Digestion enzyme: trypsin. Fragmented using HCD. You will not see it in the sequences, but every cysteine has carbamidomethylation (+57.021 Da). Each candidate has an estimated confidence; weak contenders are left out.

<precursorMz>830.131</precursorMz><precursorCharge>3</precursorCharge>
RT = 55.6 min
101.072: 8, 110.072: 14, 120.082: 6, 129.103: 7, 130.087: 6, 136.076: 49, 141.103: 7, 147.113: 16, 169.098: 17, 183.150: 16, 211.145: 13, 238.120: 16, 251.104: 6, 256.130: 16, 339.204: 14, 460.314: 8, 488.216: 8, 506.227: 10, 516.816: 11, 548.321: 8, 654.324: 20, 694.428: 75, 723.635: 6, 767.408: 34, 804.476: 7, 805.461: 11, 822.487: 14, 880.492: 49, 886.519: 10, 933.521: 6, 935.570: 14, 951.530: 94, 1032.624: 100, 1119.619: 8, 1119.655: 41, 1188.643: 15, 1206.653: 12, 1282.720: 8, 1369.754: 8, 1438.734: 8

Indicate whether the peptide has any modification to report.
Modifications to report: none.

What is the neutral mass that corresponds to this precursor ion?
2487.371 Da, which is the difference m/z − 1.00728 multiplied by 3.

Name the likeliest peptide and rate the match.
TSSIHQLIAPASYSPIQPHSLIK
Est. probability: 99%
Alternative assignments: n/a

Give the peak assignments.
101.072 → Q immonium
110.072 → H immonium
129.103 → y1-H2O
130.087 → y1-NH3
136.076 → Y immonium
141.103 → int AP-CO
147.113 → y1
169.098 → int AP
183.150 → int PI-CO
211.145 → int PI
238.120 → int PAS-H2O
251.104 → int SY
256.130 → int PAS
339.204 → y6-NH3^2
460.314 → y4
506.227 → int PASYS
516.816 → y9^2
548.321 → int PHSLI
654.324 → b6
694.428 → y6
767.408 → b7
804.476 → y7-H2O
805.461 → y7-NH3
822.487 → y7
880.492 → b8
933.521 → b9-H2O
935.570 → y8
951.530 → b9
1032.624 → y9
1119.619 → b11
1119.655 → y10
1188.643 → b12-H2O
1206.653 → b12
1282.720 → y11
1369.754 → y12
1438.734 → b14-H2O

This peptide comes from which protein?
Polyhomeotic-like protein 3 (PHC3, Q8NDX5), residues 285 to 307.

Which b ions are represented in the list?
b6, b7, b8, b9, b11 and b12.

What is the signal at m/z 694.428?
The m/z 694.428 peak is y6, meaning the last 6 residues (PHSLIK), charge 1+.

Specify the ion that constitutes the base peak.
The m/z 1032.624 peak is y9, meaning the last 9 residues (PIQPHSLIK), charge 1+.